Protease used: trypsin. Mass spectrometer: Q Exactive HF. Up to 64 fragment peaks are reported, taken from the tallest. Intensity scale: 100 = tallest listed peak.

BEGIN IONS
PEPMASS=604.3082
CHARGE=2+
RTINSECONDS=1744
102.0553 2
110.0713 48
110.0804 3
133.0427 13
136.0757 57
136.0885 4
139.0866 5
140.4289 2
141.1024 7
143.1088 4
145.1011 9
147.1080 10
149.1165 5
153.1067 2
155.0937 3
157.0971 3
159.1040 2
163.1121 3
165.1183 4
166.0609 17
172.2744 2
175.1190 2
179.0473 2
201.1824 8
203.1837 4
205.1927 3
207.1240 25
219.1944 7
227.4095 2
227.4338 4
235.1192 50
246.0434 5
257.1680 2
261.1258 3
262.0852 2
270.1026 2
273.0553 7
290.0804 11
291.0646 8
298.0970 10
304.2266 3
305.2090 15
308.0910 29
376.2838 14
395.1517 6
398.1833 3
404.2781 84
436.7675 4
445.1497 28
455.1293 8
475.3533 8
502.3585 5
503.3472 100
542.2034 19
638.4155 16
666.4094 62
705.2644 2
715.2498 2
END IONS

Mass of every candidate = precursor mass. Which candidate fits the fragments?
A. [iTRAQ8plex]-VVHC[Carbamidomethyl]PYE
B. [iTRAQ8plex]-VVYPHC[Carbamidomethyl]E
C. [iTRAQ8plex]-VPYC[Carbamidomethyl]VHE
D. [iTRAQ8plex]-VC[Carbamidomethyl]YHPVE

The answer is B. Totals of matched b and y ions: 3 for A, 7 for B, 1 for C and 1 for D.

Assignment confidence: fairly confident
Peak annotations:
  102.0553 imm E
  110.0713 imm H
  133.0427 imm C(cam)
  136.0757 imm Y
  207.1240 int(PH-CO)
  235.1192 int(PH)
  270.1026 int(HC[Carbamidomethyl]-CO)
  290.0804 y2-H2O+
  298.0970 int(HC[Carbamidomethyl])
  308.0910 y2+
  376.2838 a1+
  395.1517 int(PHC[Carbamidomethyl])
  398.1833 int(YPH)
  404.2781 b1+
  445.1497 y3+
  475.3533 a2+
  503.3472 b2+
  542.2034 y4+
  638.4155 a3+
  666.4094 b3+
  705.2644 y5+